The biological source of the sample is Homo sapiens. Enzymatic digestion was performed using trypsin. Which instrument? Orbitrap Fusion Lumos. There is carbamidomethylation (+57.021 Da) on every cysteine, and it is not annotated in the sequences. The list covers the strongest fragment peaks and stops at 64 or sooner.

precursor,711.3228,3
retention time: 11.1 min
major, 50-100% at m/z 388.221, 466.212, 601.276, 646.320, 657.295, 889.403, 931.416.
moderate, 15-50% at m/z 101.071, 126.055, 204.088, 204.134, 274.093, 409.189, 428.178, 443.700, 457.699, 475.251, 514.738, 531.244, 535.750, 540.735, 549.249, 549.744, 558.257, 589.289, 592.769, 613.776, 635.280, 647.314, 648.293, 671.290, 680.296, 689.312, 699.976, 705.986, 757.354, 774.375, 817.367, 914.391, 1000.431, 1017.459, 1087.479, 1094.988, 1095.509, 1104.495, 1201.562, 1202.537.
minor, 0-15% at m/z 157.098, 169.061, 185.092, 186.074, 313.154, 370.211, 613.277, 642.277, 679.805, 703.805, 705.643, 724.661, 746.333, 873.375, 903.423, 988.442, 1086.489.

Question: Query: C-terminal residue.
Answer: Lysine, symbol K.

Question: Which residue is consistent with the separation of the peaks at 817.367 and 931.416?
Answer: They sit 114.049 apart, and that matches asparagine (N) (residue mass 114.043).

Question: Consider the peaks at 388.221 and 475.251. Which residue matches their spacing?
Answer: Gap of 87.030 observed, consistent with residue mass 87.032 for serine (S).

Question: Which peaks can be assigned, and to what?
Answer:
m/z 101.071: imm Q
m/z 157.098: internal PS-CO
m/z 169.061: b2-NH3+
m/z 185.092: internal PS
m/z 204.134: y2+
m/z 313.154: internal PSQ
m/z 370.211: y4-H2O+
m/z 388.221: y4+
m/z 409.189: b8++
m/z 428.178: internal PSQD
m/z 457.699: b9-NH3++
m/z 466.212: b9++
m/z 475.251: y5+
m/z 514.738: b10++
m/z 531.244: b5+
m/z 549.249: b11-H2O++
m/z 549.744: b11-NH3++
m/z 558.257: b11++
m/z 589.289: y6+
m/z 592.769: y12-NH3++
m/z 601.276: y12++
m/z 613.277: b12-H2O++
m/z 613.776: b12-NH3++
m/z 646.320: y7+
m/z 679.805: b13++
m/z 689.312: b7+
m/z 705.643: prec-NH3+++
m/z 757.354: y8-NH3+
m/z 774.375: y8+
m/z 817.367: b8+
m/z 889.403: y9+
m/z 903.423: a9+
m/z 914.391: b9-NH3+
m/z 931.416: b9+
m/z 1000.431: y10-NH3+
m/z 1017.459: y10+
m/z 1086.489: y11-H2O+
m/z 1087.479: y11-NH3+
m/z 1104.495: y11+
m/z 1201.562: y12+

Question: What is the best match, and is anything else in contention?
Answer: GQAHHGTQNPSQDQGNSPSGK 99%

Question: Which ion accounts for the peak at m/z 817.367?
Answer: m/z: 817.367 | Ion: b8+ | Description: the first 8 residues (GQAHHGTQ), charge 1+